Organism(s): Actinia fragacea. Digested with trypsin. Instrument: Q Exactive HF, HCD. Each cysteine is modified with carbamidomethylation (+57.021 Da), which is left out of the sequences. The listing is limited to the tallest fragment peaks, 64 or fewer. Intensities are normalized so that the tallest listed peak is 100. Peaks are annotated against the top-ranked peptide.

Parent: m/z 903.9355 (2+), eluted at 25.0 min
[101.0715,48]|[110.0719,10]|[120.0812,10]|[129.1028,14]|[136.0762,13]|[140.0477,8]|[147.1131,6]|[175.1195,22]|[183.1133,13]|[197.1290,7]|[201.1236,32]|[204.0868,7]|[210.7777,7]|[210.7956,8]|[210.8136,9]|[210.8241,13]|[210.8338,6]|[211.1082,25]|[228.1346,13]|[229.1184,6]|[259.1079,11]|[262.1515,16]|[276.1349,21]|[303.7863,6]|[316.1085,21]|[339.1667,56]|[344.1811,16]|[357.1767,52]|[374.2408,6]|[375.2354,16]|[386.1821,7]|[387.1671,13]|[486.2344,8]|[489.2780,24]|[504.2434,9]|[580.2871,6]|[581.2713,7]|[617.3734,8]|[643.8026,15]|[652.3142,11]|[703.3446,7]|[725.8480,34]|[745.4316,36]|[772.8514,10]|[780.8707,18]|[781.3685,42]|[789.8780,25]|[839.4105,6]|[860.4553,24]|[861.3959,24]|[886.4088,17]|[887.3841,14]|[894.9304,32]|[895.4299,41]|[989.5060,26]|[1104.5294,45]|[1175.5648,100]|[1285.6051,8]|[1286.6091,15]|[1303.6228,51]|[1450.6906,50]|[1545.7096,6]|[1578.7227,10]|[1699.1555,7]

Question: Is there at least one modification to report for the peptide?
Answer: The answer is no.

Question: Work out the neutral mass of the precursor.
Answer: The calculation (m/z − 1.00728) × 2 returns 1805.856 Da.

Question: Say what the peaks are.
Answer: 175.1195 (y1), 262.1515 (y2), 375.2354 (y3), 489.2780 (y4), 617.3734 (y5), 745.4316 (y6), 860.4553 (y7), 989.5060 (y8), 1104.5294 (y9), 1175.5648 (y10), 1303.6228 (y11), 652.3142 (y11^2+), 1450.6906 (y12), 725.8480 (y12^2+), 789.8780 (y13^2+), 839.4105 (y14^2+), 229.1184 (b2), 357.1767 (b3), 504.2434 (b4), 703.3446 (b6), 1545.7096 (b13), 1285.6051 (y11-H2O), 1286.6091 (y11-NH3), 643.8026 (y11-NH3^2+), 780.8707 (y13-H2O^2+), 781.3685 (y13-NH3^2+), 211.1082 (b2-H2O), 339.1667 (b3-H2O), 486.2344 (b4-H2O), 201.1236 (a2), 894.9304 (prec-H2O^2+), 895.4299 (prec-NH3^2+), 228.1346 (int VQ), 276.1349 (int QF), 101.0715 (immonium Q), 120.0812 (immonium F)

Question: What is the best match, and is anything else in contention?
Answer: EVQFQADEDQKNLSR (near certain)

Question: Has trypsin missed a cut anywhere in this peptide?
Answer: 1 found, after K11.

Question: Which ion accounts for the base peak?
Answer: For m/z 1175.5648, the assignment is y10: the last 10 residues (ADEDQKNLSR), charge 1+.

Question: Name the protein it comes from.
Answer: Myosin heavy chain, striated muscle-like isoform X1 (LOC116299520, A0A6P8IE54, Actinia tenebrosa), residues 1839 to 1853.

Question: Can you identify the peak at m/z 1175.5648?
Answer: The peak at m/z 1175.5648 is assigned to y10, which represents the last 10 residues (ADEDQKNLSR), charge 1+.